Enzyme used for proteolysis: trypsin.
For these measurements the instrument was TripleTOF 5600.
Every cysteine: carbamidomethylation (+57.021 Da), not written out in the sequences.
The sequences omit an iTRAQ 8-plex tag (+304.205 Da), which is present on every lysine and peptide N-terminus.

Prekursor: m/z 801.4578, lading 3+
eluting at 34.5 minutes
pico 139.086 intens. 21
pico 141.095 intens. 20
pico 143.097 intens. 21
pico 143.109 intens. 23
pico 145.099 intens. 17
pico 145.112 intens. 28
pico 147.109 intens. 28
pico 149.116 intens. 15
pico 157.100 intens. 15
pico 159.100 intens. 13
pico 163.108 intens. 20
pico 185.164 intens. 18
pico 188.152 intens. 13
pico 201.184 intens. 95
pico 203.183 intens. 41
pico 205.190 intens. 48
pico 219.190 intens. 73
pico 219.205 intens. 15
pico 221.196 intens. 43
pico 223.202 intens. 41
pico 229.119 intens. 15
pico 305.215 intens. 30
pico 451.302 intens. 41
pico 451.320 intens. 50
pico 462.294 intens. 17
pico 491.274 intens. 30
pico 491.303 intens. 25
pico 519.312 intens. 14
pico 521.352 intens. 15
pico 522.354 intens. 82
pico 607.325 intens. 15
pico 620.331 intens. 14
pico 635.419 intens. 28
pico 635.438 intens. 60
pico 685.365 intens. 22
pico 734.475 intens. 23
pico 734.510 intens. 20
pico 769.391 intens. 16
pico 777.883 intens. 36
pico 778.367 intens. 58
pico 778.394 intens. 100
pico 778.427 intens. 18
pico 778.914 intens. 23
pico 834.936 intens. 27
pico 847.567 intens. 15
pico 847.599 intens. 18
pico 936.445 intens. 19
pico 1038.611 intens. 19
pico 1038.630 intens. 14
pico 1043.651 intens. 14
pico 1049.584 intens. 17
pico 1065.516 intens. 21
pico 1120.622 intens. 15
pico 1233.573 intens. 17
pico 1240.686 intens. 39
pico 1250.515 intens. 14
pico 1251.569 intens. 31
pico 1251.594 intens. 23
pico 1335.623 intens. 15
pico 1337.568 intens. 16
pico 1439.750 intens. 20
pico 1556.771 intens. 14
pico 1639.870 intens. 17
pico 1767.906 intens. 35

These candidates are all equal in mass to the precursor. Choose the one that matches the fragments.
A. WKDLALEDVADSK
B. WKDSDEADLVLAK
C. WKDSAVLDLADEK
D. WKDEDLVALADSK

Pick B, WKDSDEADLVLAK.

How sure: confident, 99%
Annotated peaks: {"b8^2": 778.394, "y2": 522.354, "y3": 635.438, "y1": 451.320, "b5": 1240.686, "b10": 1767.906, "intact tag": 305.215, "b9^2": 834.936, "b6^2": 685.365, "y4": 734.510, "b3": 1038.611, "y5": 847.599, "b2^2": 462.294, "b8-H2O^2": 769.391}